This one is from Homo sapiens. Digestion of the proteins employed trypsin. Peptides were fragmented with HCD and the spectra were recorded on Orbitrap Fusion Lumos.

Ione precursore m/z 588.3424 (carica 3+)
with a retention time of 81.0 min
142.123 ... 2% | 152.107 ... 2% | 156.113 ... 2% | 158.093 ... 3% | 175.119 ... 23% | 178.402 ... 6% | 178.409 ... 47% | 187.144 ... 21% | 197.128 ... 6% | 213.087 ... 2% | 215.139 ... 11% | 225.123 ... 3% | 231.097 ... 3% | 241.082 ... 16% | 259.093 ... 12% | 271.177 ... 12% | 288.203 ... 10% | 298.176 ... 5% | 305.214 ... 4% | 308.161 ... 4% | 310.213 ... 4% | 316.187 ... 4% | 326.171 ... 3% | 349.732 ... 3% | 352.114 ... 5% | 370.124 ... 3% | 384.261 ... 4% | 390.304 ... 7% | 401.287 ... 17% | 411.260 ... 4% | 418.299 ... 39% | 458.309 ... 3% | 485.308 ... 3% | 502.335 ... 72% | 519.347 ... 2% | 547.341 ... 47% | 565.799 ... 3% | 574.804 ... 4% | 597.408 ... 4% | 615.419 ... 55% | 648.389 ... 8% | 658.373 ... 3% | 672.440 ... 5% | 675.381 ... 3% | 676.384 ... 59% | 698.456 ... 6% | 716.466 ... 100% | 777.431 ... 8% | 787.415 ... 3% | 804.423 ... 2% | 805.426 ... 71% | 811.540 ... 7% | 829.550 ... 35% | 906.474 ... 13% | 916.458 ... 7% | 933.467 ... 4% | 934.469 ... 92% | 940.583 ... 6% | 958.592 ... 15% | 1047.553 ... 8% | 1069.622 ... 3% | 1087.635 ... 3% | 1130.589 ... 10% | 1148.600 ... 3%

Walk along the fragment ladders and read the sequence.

The neutral mass is 1762.005 Da for the 3+ precursor at m/z 588.3424.

y ions in order from the C-terminus, measured from water plus a proton (19.018):
y1 175.119: +156.101 = R
y2 288.203: +113.084 = L/I
y3 401.287: +113.084 = L/I
y4 502.335: +101.048 = T
y5 615.419: +113.084 = L/I
y6 716.466: +101.047 = T
y7 829.550: +113.084 = L/I
y8 958.592: +129.042 = E
y9 1087.635: +129.043 = E
From the final y ion to the whole peptide (MH+): 675.38 = a gap that this step does not resolve

b ions read from the N-terminal end; the starting point is a proton (1.007):
b1 418.299: +417.292 = L/I with the terminal +304.21
b2 547.341: +129.042 = E
b3 676.384: +129.043 = E
b4 805.426: +129.042 = E
b5 934.469: +129.043 = E
b6 1047.553: +113.084 = L/I
b7 1148.600: +101.047 = T

[TMTpro]-IEEEELTLTILR is the matched peptide, and its calculated mass is 1762.005 Da. The ladders do not distinguish L from I.

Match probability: 99%
Interpreted peaks: 158.09 is y1-NH3 | 175.12 is y1 | 187.14 is LT-CO internal | 197.13 is LT-H2O internal | 215.14 is LT internal | 231.10 is EE-CO internal | 241.08 is EE-H2O internal | 259.09 is EE internal | 271.18 is y2-NH3 | 288.20 is y2 | 298.18 is TLT-H2O internal | 305.21 is cleaved tag | 316.19 is TLT internal | 349.73 is y6-H2O²⁺ | 384.26 is y3-NH3 | 390.30 is a1 | 401.29 is y3 | 418.30 is b1 | 485.31 is y4-NH3 | 502.34 is y4 | 519.35 is a2 | 547.34 is b2 | 597.41 is y5-H2O | 615.42 is y5 | 648.39 is a3 | 658.37 is b3-H2O | 676.38 is b3 | 698.46 is y6-H2O | 716.47 is y6 | 777.43 is a4 | 787.42 is b4-H2O | 805.43 is b4 | 811.54 is y7-H2O | 829.55 is y7 | 906.47 is a5 | 916.46 is b5-H2O | 934.47 is b5 | 940.58 is y8-H2O | 958.59 is y8 | 1047.55 is b6 | 1069.62 is y9-H2O | 1087.64 is y9 | 1130.59 is b7-H2O | 1148.60 is b7